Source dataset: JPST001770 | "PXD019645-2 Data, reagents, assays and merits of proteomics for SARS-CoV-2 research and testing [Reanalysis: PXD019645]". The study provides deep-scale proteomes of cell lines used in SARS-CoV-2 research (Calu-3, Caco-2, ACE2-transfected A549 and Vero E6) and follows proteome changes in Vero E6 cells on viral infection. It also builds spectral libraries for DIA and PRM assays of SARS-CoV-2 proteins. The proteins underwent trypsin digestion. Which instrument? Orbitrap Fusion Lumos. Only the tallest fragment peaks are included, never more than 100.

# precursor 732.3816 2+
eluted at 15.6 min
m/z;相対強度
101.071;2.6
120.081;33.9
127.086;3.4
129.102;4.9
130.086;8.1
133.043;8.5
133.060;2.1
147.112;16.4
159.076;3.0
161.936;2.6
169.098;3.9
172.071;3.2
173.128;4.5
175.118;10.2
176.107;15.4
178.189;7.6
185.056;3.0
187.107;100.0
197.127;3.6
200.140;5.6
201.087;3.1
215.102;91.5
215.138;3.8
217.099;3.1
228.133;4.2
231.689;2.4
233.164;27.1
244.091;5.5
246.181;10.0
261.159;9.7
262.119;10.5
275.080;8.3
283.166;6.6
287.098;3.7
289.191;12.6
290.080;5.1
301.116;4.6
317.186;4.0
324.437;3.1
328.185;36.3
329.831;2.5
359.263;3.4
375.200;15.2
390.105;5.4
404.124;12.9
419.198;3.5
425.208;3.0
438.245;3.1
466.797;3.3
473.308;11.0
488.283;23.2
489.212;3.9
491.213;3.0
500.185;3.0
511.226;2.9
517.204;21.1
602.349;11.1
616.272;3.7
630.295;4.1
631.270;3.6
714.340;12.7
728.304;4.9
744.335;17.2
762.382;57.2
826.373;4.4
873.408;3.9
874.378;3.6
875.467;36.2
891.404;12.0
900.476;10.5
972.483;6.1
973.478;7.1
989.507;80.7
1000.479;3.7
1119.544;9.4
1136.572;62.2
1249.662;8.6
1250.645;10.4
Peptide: DVLFNLC(cam)ENLVK - near certain, 99%
Mass error: -0.2 ppm | Share of listed intensity explained: 75% | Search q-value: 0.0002 | Residues whose order the peaks leave open: D1-V2
Marked peaks:
mz,ion
147.112,y1
246.181,y2
359.263,y3
473.308,y4
602.349,y5
762.382,y6
875.467,y7
989.507,y8
1136.572,y9
1249.662,y10
215.102,b2
328.185,b3
129.102,y1-H2O
130.086,y1-NH3
972.483,y8-NH3
1119.544,y9-NH3
187.107,a2
200.140,internal-NL-CO
228.133,internal-NL
233.164,internal-LF-CO
244.091,internal-EN
261.159,internal-LF
262.119,internal-FN
290.080,internal-C(cam)E
375.200,internal-LFN
404.124,internal-C(cam)EN
488.283,internal-LFNL
517.204,internal-NLC(cam)E
120.081,imm F
133.043,imm C(cam)
973.478,y8-NH3 isotope